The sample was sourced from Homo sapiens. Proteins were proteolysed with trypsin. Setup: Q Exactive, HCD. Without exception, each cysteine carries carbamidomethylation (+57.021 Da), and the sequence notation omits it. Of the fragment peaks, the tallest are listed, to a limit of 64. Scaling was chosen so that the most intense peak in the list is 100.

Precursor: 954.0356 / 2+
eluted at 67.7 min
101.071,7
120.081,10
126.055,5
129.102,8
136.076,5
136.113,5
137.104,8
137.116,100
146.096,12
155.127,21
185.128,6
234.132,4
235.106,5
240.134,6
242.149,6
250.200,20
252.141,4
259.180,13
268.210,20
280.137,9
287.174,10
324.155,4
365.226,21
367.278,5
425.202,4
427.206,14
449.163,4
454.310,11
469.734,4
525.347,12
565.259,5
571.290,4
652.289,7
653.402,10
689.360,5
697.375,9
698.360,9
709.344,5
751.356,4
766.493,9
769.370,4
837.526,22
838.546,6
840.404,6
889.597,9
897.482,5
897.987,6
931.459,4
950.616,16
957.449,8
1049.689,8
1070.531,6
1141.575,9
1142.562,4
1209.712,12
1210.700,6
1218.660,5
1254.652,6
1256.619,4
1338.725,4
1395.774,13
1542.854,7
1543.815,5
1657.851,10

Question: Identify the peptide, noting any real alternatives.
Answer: LK[Label:13C(6)15N(2)]DFGECVIALQASVIK[Label:13C(6)15N(2)] - firm, 99%

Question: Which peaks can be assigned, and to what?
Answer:
imm Q: 101.07
imm F: 120.08
y1-18: 137.12
y1: 155.13
int. IA: 185.13
int. LQ: 242.15
b2: 250.20
int. K[Label:13C(6)15N(2)]D: 252.14
y2: 268.21
b3: 365.23
y3: 367.28
int. DFGE: 449.16
y4: 454.31
y5: 525.35
b10(2+): 571.29
y6: 653.40
b6: 698.36
y7: 766.49
y8: 837.53
y16(2+): 897.48
y16(2+) isotope: 897.99
y9: 950.62
b8: 957.45
y10: 1049.69
b9: 1070.53
b10: 1141.58
y11: 1209.71
b11: 1254.65
y13: 1395.77
y14: 1542.85
y15: 1657.85

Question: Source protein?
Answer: Tyrosine-protein kinase BAZ1B (BAZ1B, Q9UIG0), residues 1090 to 1106.